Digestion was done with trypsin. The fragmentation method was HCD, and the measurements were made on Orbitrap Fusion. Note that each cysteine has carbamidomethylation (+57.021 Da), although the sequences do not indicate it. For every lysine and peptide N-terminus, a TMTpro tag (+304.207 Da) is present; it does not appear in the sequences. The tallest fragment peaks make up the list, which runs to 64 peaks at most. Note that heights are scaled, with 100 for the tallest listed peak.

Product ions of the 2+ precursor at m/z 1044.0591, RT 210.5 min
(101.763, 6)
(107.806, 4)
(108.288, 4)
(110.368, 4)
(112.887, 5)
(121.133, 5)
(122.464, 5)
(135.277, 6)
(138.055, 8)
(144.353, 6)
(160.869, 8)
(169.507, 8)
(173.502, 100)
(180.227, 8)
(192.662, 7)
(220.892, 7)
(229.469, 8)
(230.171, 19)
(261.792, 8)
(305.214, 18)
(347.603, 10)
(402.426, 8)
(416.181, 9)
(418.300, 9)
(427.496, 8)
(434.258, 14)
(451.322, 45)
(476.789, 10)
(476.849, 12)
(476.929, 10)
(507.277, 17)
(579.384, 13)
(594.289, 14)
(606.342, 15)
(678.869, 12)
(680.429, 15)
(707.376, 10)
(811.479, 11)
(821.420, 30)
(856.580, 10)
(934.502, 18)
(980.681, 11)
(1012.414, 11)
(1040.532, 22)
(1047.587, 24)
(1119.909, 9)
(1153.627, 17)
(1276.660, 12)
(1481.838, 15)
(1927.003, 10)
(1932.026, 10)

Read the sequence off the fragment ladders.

The precursor's neutral mass is 2086.104 Da, given m/z 1044.0591 and charge 2+.

y series | from C-terminus | start H2O + H+ (19.018):
y1 451.322: +432.304 = K(+304.21)
y2 579.384: +128.062 = Q
y3 680.429: +101.045 = T
y4 811.479: +131.050 = M
y6 1040.532: +229.053 = maybe D + N; order not shown
y7 1153.627: +113.095 = L/I
Taking the last y ion from MH+ leaves 933.48 = a stretch of undetermined residues

b ions in order from the N-terminus, measured from a proton (1.007):
b1 434.258: +433.251 = E with the terminal +304.21
b2 594.289: +160.031 = C(+57.02)
b3 707.376: +113.087 = L/I
b4 821.420: +114.044 = N
b5 934.502: +113.082 = L/I
b6 1047.587: +113.085 = L/I
b8 1276.660: +229.073 = maybe D + N; order not shown

Partial sequence: ECLNLL<gap 229.073>MTQK. L is written for L/I.

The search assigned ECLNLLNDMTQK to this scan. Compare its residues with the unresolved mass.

- ND: calculated 229.070, observed 229.073
The whole peptide comes to 2086.105 Da, against 2086.104 measured.

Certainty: near certain
Assigned peaks: 451.322 = y_1 | 821.420 = b_4 | 1047.587 = b_6 | 1040.532 = y_6 | 305.214 = cleaved tag | 934.502 = b_5 | 1153.627 = y_7 | 680.429 = y_3 | 434.258 = b_1 | 594.289 = b_2 | 579.384 = y_2 | 1276.660 = b_8 | 811.479 = y_4 | 707.376 = b_3